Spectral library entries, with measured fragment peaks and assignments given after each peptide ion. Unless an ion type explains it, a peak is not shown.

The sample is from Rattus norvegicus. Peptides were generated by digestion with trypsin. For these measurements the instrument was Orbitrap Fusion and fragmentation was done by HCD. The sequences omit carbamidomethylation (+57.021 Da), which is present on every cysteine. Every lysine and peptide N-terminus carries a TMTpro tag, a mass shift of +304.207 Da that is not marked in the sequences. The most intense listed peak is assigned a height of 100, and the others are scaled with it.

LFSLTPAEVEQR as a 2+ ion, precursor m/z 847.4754
120.08	10	F immonium
158.09	10	y1-NH3
175.12	54	y1
286.15	14	y2-NH3
298.14	24	int(PAE)
303.18	84	y2
305.21	59	tag ion
390.30	49	a1
397.21	15	int(PAEV)
418.30	100	b1
432.22	9	y3
531.29	35	y4
565.37	24	b2
652.40	26	b3
765.48	19	b4
828.42	30	y7
866.53	37	b5
929.47	12	y8
1129.58	14	y10
1276.65	11	y11
Confidence: 99%

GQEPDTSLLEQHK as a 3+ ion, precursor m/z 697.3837
213.09	18	int(PD)
243.13	6	int(LE)
294.69	34	y2^2+
296.12	13	int(PDT-H2O)
305.21	21	tag ion
314.13	9	int(PDT)
350.21	19	y3-NH3^2+
362.24	10	b1
414.24	6	y4-H2O^2+
451.32	72	y1
479.79	6	y5^2+
490.29	22	b2
588.38	54	y2
591.34	11	a3
619.34	100	b3
699.41	16	y3-NH3
716.44	9	y3
827.47	6	y4-H2O
831.42	22	b5
845.48	15	y4
932.46	8	b6
958.56	11	y5
1001.48	27	b7-H2O
1019.50	23	b7
1132.58	14	b8
1245.66	5	b9
Confidence: 99%

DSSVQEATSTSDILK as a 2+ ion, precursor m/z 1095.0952
305.21	31	tag ion
420.24	58	b1
451.32	100	y1
507.27	16	b2
564.40	46	y2
594.31	34	b3
665.38	18	a4
675.36	9	b4-H2O
677.49	22	y3
693.37	35	b4
792.51	12	y4
821.43	30	b5
879.55	11	y5
950.47	40	b6
980.59	10	y6
1021.51	27	b7
1067.62	14	y7
1086.09	16	p-H2O^2+
1122.56	17	b8
1168.67	8	y8
1239.71	12	y9
1368.75	9	y10
1496.81	10	y11
1512.70	15	b12
Confidence: 99%

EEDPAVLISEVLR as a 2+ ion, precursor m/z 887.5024
175.12	17	y1
268.17	4	int(PAV)
271.18	4	y2-NH3
288.20	5	y2
305.21	4	tag ion
381.25	5	int(PAVL)
387.27	10	y3
406.26	3	a1
434.26	11	b1
494.33	2	int(PAVLI)
563.30	6	b2
603.35	4	y5
678.33	37	b3
716.43	3	y6
829.51	5	y7
846.42	11	b5
878.49	3	p-H2O^2+
945.48	10	b6
1058.57	5	b7
1078.66	3	y10-H2O
1096.67	100	y10
1211.70	4	y11
1340.74	5	y12
Confidence: 99%